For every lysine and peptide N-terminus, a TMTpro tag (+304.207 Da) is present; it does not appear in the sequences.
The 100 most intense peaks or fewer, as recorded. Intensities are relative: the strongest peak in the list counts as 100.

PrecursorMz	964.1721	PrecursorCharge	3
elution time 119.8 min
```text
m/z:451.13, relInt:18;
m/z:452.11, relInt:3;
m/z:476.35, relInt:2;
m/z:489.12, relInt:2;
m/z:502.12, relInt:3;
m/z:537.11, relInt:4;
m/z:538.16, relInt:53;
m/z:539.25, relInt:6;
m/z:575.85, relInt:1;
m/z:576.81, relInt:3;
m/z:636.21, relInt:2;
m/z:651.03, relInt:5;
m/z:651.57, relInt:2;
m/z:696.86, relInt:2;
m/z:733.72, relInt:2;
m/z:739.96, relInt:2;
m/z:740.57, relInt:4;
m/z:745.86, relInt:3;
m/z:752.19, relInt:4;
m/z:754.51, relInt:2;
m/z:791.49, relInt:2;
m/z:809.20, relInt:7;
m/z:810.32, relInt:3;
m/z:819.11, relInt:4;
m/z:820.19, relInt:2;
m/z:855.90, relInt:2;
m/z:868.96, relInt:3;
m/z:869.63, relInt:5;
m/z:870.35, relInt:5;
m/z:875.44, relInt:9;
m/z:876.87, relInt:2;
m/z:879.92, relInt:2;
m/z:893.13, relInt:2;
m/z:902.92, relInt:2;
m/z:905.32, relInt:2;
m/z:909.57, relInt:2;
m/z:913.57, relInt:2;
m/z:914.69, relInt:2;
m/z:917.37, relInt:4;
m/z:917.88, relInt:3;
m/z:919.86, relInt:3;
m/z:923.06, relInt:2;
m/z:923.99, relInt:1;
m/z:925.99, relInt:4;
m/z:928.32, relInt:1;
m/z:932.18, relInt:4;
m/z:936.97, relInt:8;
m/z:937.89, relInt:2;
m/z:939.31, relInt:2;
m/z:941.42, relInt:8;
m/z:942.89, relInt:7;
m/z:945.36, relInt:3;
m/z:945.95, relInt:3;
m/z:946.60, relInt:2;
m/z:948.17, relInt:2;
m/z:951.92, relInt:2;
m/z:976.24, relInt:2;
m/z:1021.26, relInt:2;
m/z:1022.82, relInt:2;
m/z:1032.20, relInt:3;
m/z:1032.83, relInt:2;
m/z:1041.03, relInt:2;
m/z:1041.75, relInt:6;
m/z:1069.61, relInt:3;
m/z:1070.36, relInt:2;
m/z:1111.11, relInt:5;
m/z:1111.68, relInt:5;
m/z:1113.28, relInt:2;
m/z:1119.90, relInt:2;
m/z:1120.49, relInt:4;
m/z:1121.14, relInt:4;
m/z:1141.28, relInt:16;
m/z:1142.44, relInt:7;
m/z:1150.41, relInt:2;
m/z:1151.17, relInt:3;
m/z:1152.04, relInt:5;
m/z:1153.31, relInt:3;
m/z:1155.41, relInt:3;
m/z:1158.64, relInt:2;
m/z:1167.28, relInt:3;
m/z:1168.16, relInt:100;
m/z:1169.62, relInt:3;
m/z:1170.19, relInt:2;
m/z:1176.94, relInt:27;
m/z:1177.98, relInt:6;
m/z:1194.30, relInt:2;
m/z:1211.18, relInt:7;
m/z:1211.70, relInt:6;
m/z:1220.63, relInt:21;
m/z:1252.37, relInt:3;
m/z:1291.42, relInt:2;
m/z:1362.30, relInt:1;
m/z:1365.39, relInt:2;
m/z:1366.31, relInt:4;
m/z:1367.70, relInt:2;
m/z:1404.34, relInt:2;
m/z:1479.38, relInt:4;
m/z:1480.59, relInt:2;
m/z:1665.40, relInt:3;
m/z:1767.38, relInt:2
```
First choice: AIEQM[Oxidation]TM[Oxidation]PQLGESVTEGTISK (99%)
Modifications: oxidation on M5 and oxidation on M7 | Matched intensity: 52% | Observed mass: 2889.494 Da | Residues whose order the peaks leave open: A1-M7, P8-E16, T18-I19
Explained peaks: b19-H2O 2+ = 1168.16, y2 = 538.16, b19 2+ = 1176.94, b20 2+ = 1220.63, y1 = 451.13, b7 = 1141.28, y14 2+ = 875.44, y5 = 809.20, b7 isotope = 1142.44, y2 isotope = 539.25, y4 = 752.19, y1 isotope = 452.11, y5 isotope = 810.32

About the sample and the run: Organism of origin: Bacillus phage SPO1. Infected lysate plus ligand (200 µM) heated 48–58 °C; soluble fraction reduced, alkylated, precipitated, trypsin/LysC digested, TMTpro 16-plex labelled, pooled, high-pH fractionated (6); Orbitrap Eclipse with FAIMS, 180-min nanoLC, SPS-MS3 quantification. Conditions of this sample: material: phage-infected cell lysate; extract: soluble protein after heat treatment (PISA); multiplexed conditions: buffer control, 3′3′-cGAMP 200 µM, 3′3′-cGG 200 µM; heat gradient 48–58 °C. Cleavage enzyme: trypsin. Mass spectrometer Orbitrap Eclipse, fragmentation CID. MS2 resolution: low (0.5 m/z tolerance).